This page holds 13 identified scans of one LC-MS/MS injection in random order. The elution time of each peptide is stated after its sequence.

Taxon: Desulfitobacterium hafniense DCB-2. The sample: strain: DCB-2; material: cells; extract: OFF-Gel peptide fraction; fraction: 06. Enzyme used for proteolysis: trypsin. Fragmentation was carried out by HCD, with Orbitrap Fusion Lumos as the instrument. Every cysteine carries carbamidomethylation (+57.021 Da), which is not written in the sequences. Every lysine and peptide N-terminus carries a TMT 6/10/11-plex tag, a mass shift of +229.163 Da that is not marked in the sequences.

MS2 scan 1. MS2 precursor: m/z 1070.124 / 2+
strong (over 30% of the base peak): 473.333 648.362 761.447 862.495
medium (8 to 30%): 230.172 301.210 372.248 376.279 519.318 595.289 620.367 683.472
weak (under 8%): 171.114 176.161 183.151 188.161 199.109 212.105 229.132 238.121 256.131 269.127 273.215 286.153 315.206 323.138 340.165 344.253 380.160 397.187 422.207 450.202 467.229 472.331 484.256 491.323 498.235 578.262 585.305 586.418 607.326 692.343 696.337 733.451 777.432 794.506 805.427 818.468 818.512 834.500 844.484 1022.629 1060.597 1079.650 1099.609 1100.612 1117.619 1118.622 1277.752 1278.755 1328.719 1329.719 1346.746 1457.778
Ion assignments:
376.279: y1+ +K
473.333: y2+ +P
586.418: y3+ +I
683.472: y4+ +P
1022.629: y7+ +PNQ
1079.650: y8+ +G
1277.752: y10+ +PT
301.210: b1+ +A
372.248: b2+ +A
519.318: b3+ +F
648.362: b4+ +E
761.447: b5+ +I
862.495: b6+ +T
1060.597: b8+ +PT
1117.619: b9+ +G
1328.719: b11+ +PN
794.506: y5-NH3+
844.484: b6-H2O+
1099.609: b9-H2O+
273.215: a1+
344.253: a2+
491.323: a3+
620.367: a4+
733.451: a5+
834.500: a6+
171.114: int(TP-CO)
199.109: int(TP)
212.105: int(PN)
238.121: int(PTG-H2O)
256.131: int(PTG)
269.127: int(GPN)
340.165: int(PNQ)
397.187: int(GPNQ)
467.229: int(PTGPN)
595.289: int(PTGPNQ)
230.172: intact tag
1100.612: b9-H2O+ isotope
1118.622: b9+ isotope
1278.755: y10+ isotope
1329.719: b11+ isotope
Proposed sequence: AAFEITPTGPNQPIPK 0.99
RT: 94.0 min

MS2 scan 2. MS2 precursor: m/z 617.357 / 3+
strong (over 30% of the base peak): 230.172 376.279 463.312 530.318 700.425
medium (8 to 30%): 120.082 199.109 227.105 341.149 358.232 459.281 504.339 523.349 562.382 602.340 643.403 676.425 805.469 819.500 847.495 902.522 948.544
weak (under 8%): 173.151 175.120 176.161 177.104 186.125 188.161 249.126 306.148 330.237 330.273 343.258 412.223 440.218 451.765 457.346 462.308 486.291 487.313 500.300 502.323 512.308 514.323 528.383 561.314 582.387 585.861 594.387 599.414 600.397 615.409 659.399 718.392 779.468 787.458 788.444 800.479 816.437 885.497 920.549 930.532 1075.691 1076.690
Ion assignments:
376.279: y1+ +K
463.312: y2+ +S
562.382: y3+ +V
676.425: y4+ +N
805.469: y5+ +E
902.522: y6+ +P
451.765: y6++
358.232: b1+ +Q
459.281: b2+ +T
530.318: b3+ +A
643.403: b4+ +L
700.425: b5+ +G
847.495: b6+ +F
948.544: b7+ +T
659.399: y4-NH3+
787.458: y5-H2O+
788.444: y5-NH3+
885.497: y6-NH3+
512.308: b3-H2O+
930.532: b7-H2O+
330.237: a1+
502.323: a3+
615.409: a4+
819.500: a6+
920.549: a7+
199.109: int(TP)
227.105: int(PE)
249.126: int(FT)
306.148: int(GFT)
341.149: int(PEN)
440.218: int(PENV)
120.082: imm(F)
230.172: intact tag
Proposed sequence: QTALGFTPENVSK 0.99
Probable second peptide in the scan: VGSEVVNSAGQAFK (3+, m/z 617.69): y2+ 523.349, y3+ 594.387, b4+ 602.340, y5+ 779.468, b6+ 800.479
RT: 84.8 min

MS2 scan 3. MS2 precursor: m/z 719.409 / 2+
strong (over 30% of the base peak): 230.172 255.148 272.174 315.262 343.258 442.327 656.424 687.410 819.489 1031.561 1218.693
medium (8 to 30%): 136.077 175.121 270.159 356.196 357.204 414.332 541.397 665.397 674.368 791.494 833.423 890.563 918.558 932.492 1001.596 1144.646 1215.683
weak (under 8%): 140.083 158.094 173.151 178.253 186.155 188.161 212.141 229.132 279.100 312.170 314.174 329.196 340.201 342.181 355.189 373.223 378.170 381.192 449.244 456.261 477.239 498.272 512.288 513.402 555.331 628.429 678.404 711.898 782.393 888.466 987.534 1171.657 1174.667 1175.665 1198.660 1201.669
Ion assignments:
175.121: y1+ +R
272.174: y2+ +P
373.223: y3+ +T
782.393: y6+ +YVM(+15.99)
343.258: b1+ +L
442.327: b2+ +V
541.397: b3+ +V
656.424: b4+ +D
819.489: b5+ +Y
918.558: b6+ +V
158.094: y1-NH3+
255.148: y2-NH3+
356.196: y3-NH3+
456.261: y4-CH4SO+
555.331: y5-CH4SO+
833.423: y7-CH4SO+
932.492: y8-CH4SO+
1031.561: y9-CH4SO+
1001.596: b7-CH4SO+
315.262: a1+
414.332: a2+
513.402: a3+
628.429: a4+
791.494: a5+
890.563: a6+
687.410: parent-CH4SO++
279.100: int(DY)
314.174: int(VVD)
378.170: int(VDY)
477.239: int(VVDY)
136.077: imm(Y)
230.172: intact tag
Proposed sequence: LVVDYVM(+15.99)TPR 0.99
RT: 88.0 min

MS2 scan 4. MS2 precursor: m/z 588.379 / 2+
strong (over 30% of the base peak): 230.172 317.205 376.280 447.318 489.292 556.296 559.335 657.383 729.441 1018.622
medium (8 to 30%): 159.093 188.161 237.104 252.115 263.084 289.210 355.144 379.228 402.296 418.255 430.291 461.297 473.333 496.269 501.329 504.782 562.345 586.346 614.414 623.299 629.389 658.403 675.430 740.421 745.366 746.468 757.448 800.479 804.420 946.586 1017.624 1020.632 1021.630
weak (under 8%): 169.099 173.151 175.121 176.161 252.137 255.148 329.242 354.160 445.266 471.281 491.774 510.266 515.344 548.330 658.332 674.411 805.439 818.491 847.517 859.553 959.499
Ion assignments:
376.280: y1+ +K
447.318: y2+ +A
562.345: y3+ +D
675.430: y4+ +L
746.468: y5+ +A
859.553: y6+ +I
317.205: b1+ +S
430.291: b2+ +I
501.329: b3+ +A
614.414: b4+ +L
729.441: b5+ +D
800.479: b6+ +A
658.403: y4-NH3+
289.210: a1+
402.296: a2+
473.333: a3+
230.172: intact tag
Proposed sequence: SIALDAK 0.99
RT: 75.2 min

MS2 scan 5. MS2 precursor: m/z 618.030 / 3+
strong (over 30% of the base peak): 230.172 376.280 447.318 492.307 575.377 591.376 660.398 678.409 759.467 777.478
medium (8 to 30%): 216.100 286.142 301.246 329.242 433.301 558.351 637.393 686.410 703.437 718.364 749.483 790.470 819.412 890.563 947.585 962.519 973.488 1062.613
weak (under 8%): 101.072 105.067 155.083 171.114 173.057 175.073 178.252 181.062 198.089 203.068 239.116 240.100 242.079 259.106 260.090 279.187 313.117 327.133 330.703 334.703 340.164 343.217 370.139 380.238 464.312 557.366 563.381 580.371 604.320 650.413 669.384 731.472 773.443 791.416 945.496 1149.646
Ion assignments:
376.280: y1+ +K
447.318: y2+ +A
575.377: y3+ +Q
703.437: y4+ +Q
790.470: y5+ +S
962.519: y7+ +GD
329.242: b1+ +V
492.307: b2+ +Y
591.376: b3+ +V
678.409: b4+ +S
777.478: b5+ +V
890.563: b6+ +L
947.585: b7+ +G
1062.613: b8+ +D
1149.646: b9+ +S
557.366: y3-H2O+
558.351: y3-NH3+
686.410: y4-NH3+
773.443: y5-NH3+
945.496: y7-NH3+
660.398: b4-H2O+
759.467: b5-H2O+
301.246: a1+
464.312: a2+
563.381: a3+
650.413: a4+
749.483: a5+
171.114: int(LG)
173.057: int(GD)
175.073: int(DS-CO)
198.089: int(SQ-H2O)
203.068: int(DS)
216.100: int(SQ)
242.079: int(GDS-H2O)
260.090: int(GDS)
286.142: int(LGD)
101.072: imm(Q)
230.172: intact tag
Proposed sequence: VYVSVLGDSQQAK 0.99
RT: 89.4 min

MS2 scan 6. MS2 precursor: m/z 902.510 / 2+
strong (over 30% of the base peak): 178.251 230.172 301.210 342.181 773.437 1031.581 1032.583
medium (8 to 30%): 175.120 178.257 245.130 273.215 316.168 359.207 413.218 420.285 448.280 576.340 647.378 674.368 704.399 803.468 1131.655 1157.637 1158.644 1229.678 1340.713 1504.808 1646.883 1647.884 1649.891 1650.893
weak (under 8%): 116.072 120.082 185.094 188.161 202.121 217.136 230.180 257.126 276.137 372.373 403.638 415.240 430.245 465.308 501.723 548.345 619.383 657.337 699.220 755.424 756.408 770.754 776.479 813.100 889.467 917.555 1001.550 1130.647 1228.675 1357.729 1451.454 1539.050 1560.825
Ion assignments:
175.120: y1+ +R
359.207: y3+ +PS
430.245: y4+ +A
674.368: y6+ +PF
773.437: y7+ +V
1001.550: y9+ +ID
1157.637: y11+ +GV
1228.675: y12+ +A
301.210: b1+ +A
448.280: b2+ +F
576.340: b3+ +Q
647.378: b4+ +A
704.399: b5+ +G
803.468: b6+ +V
1031.581: b8+ +ID
1130.647: b9+ +V
342.181: y3-NH3+
413.218: y4-NH3+
657.337: y6-NH3+
755.424: y7-H2O+
756.408: y7-NH3+
273.215: a1+
420.285: a2+
548.345: a3+
619.383: a4+
185.094: int(PS)
217.136: int(PF-CO)
245.130: int(PF)
257.126: int(QAG)
276.137: int(FQ)
316.168: int(PFA)
415.240: int(VPFA)
120.082: imm(F)
230.172: intact tag
1032.583: b8+ isotope
Proposed sequence: AFQAGVIDVPFAPSR 0.99
RT: 106.2 min

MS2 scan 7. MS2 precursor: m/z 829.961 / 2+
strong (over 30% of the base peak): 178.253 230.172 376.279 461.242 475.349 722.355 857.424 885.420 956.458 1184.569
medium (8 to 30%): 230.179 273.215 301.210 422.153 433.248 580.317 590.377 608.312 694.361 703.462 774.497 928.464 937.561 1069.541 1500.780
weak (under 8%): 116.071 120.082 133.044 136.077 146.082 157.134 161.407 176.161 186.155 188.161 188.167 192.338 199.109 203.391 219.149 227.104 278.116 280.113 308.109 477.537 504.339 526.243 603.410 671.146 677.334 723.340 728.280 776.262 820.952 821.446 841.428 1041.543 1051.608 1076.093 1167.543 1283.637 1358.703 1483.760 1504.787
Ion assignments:
376.279: y1+ +K
475.349: y2+ +V
590.377: y3+ +D
703.462: y4+ +L
774.497: y5+ +A
937.561: y6+ +Y
1051.608: y7+ +N
1358.703: y9+ +CF
301.210: b1+ +A
461.242: b2+ +C
608.312: b3+ +F
722.355: b4+ +N
885.420: b5+ +Y
956.458: b6+ +A
1069.541: b7+ +L
1184.569: b8+ +D
1283.637: b9+ +V
1167.543: b8-NH3+
273.215: a1+
433.248: a2+
580.317: a3+
694.361: a4+
857.424: a5+
928.464: a6+
1041.543: a7+
820.952: parent-H2O++
821.446: parent-NH3++
278.116: int(NY)
280.113: int(CF-CO)
308.109: int(CF)
422.153: int(CFN)
120.082: imm(F)
133.044: imm(C(cam))
136.077: imm(Y)
230.172: intact tag
Proposed sequence: ACFNYALDVK 0.99
RT: 92.5 min

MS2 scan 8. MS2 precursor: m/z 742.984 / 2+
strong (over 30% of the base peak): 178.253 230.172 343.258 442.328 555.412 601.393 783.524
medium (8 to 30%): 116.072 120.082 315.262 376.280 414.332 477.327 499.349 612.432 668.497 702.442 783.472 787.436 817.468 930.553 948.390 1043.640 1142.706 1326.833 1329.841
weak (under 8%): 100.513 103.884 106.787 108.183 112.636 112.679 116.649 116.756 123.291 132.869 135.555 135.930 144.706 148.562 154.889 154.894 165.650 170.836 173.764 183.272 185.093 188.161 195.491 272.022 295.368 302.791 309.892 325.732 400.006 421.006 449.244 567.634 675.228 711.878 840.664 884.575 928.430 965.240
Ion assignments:
376.280: y1+ +K
601.393: y3+ +PQ
702.442: y4+ +T
817.468: y5+ +D
930.553: y6+ +L
1043.640: y7+ +L
1142.706: y8+ +V
343.258: b1+ +I
442.328: b2+ +V
555.412: b3+ +L
668.497: b4+ +L
783.524: b5+ +D
884.575: b6+ +T
315.262: a1+
414.332: a2+
230.172: intact tag
Proposed sequence: IVLLDTPQK 0.99
RT: 96.2 min

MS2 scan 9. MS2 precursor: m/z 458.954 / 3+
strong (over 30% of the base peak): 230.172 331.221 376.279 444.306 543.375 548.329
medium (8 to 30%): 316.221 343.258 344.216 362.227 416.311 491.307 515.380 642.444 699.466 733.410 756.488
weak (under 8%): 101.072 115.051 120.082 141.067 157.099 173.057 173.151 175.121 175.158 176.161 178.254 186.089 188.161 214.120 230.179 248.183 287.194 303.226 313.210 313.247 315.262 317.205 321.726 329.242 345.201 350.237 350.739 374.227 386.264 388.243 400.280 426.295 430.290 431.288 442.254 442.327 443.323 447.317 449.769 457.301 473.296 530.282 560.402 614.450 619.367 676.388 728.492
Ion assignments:
376.279: y1+ +K
491.307: y2+ +D
548.329: y3+ +G
619.367: y4+ +A
676.388: y5+ +G
733.410: y6+ +G
331.221: b1+ +T
444.306: b2+ +L
543.375: b3+ +V
642.444: b4+ +V
699.466: b5+ +G
756.488: b6+ +G
473.296: y2-H2O+
426.295: b2-H2O+
303.226: a1+
416.311: a2+
515.380: a3+
614.450: a4+
728.492: a6+
115.051: int(GG)
157.099: int(VG)
173.057: int(GD)
186.089: int(GGA)
214.120: int(VGG)
230.172: intact tag
Proposed sequence: TLVVGGAGDK 0.99
RT: 73.7 min

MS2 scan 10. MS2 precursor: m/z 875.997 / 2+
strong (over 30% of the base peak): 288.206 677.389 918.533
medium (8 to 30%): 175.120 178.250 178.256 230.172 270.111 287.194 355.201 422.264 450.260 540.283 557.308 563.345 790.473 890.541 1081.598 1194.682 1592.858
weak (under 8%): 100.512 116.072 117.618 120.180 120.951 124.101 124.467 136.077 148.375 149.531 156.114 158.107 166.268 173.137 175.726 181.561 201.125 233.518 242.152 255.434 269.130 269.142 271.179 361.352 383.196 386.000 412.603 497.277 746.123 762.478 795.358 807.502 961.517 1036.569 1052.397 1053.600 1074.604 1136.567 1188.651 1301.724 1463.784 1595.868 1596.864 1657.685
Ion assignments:
175.120: y1+ +R
288.206: y2+ +I
557.308: y5+ +PGD
961.517: y8+ +QYL
1074.604: y9+ +L
1188.651: y10+ +N
1301.724: y11+ +L
287.194: b1+ +G
450.260: b2+ +Y
563.345: b3+ +L
677.389: b4+ +N
790.473: b5+ +L
918.533: b6+ +Q
1081.598: b7+ +Y
1194.682: b8+ +L
1463.784: b11+ +PGD
271.179: y2-NH3+
540.283: y5-NH3+
422.264: a2+
762.478: a5+
890.541: a6+
1053.600: a7+
242.152: int(LQ)
270.111: int(PGD)
383.196: int(LPGD)
136.077: imm(Y)
230.172: intact tag
Proposed sequence: GYLNLQYLPGDIR 0.99
RT: 104.1 min

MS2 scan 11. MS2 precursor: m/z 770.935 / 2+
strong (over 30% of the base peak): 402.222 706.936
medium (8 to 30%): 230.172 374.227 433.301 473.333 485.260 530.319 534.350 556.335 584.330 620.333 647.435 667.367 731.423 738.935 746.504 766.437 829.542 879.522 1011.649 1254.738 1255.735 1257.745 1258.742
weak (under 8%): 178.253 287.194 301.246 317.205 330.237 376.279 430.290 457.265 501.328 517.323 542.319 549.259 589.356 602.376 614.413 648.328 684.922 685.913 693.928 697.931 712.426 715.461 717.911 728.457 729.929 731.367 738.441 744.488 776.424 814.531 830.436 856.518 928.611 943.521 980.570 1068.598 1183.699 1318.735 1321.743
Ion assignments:
376.279: y1+ +K
433.301: y2+ +G
534.350: y3+ +T
647.435: y4+ +I
746.504: y5+ +V
287.194: b1+ +G
402.222: b2+ +D
549.259: b3+ +M(+15.99)
648.328: b4+ +V
517.323: y3-NH3+
829.542: y6-CH4SO+
928.611: y7-CH4SO+
485.260: b3-CH4SO+
584.330: b4-CH4SO+
731.367: b5-CH4SO+
830.436: b6-CH4SO+
943.521: b7-CH4SO+
374.227: a2+
620.333: a4+
738.935: parent-CH4SO++
230.172: intact tag
Proposed sequence: GDM(+15.99)VM(+15.99)VITGK 0.99
Probable second peptide in the scan: SIAINQPDPK (2+, m/z 770.97): b2+ 430.290, y2+ 473.333, b3+ 501.328, b4+ 614.413, b5+ 728.457, b6+ 856.518, b8+ 1068.598
RT: 74.0 min

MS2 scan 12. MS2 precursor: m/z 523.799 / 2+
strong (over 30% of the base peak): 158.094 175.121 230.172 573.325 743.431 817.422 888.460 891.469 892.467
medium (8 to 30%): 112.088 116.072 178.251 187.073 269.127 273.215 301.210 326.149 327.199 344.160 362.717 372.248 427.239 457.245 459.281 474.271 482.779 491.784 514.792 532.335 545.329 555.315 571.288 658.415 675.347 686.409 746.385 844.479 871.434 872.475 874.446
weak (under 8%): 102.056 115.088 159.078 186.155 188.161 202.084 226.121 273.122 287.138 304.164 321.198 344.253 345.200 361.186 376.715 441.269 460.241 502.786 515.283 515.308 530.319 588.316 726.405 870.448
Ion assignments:
175.121: y1+ +R
304.164: y2+ +E
361.186: y3+ +G
474.271: y4+ +L
588.316: y5+ +N
675.347: y6+ +S
746.385: y7+ +A
301.210: b1+ +A
372.248: b2+ +A
459.281: b3+ +S
573.325: b4+ +N
686.409: b5+ +L
743.431: b6+ +G
872.475: b7+ +E
158.094: y1-NH3+
287.138: y2-NH3+
344.160: y3-NH3+
457.245: y4-NH3+
571.288: y5-NH3+
441.269: b3-H2O+
555.315: b4-H2O+
726.405: b6-NH3+
273.215: a1+
344.253: a2+
545.329: a4+
658.415: a5+
844.479: a7+
514.792: parent-H2O++
515.283: parent-NH3++
159.078: int(AS)
187.073: int(GE)
202.084: int(SN)
273.122: int(ASN)
102.056: imm(E)
112.088: imm(R-NH3)
230.172: intact tag
Proposed sequence: AASNLGER 0.99
RT: 47.3 min

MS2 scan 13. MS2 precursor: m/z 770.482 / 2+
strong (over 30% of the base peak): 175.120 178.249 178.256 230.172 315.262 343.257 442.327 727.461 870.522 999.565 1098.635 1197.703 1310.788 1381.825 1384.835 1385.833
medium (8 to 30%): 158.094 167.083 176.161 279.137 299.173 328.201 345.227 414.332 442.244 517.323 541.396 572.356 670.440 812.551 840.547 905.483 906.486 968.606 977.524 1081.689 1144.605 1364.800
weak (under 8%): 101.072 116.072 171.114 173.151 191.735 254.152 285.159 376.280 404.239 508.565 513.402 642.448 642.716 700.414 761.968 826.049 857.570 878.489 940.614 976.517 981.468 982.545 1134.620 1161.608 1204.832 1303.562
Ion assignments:
175.120: y1+ +R
345.227: y3+ +GL
572.356: y5+ +LN
700.414: y6+ +Q
870.522: y8+ +GI
999.565: y9+ +E
1098.635: y10+ +V
1197.703: y11+ +V
343.257: b1+ +L
442.327: b2+ +V
541.396: b3+ +V
670.440: b4+ +E
727.461: b5+ +G
840.547: b6+ +I
968.606: b7+ +Q
1081.689: b8+ +L
158.094: y1-NH3+
328.201: y3-NH3+
442.244: y4-NH3+
982.545: y9-NH3+
315.262: a1+
414.332: a2+
513.402: a3+
642.448: a4+
812.551: a6+
940.614: a7+
761.968: parent-NH3++
171.114: int(GI)
285.159: int(LNG)
299.173: int(GIQ)
101.072: imm(Q)
230.172: intact tag
Proposed sequence: LVVEGIQLNGLR 0.99
RT: 103.5 min